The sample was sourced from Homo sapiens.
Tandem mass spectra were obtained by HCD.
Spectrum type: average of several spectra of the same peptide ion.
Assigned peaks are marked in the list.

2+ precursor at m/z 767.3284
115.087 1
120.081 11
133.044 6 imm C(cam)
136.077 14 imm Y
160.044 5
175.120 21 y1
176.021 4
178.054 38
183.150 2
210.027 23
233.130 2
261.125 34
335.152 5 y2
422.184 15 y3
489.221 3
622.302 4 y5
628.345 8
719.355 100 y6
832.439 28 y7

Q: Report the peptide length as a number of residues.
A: It has 13 residues.

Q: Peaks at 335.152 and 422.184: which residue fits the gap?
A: The residue mass of serine (S) is 87.032, which matches the gap of 87.032.

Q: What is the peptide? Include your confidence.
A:
* M(ox)SYSC(cam)GLPSLSC(cam)R | firm

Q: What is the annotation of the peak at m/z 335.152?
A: The m/z 335.152 peak is y2, meaning the last 2 residues (CR), charge 1+.

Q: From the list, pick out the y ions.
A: y1, y2, y3, y5, y6 and y7.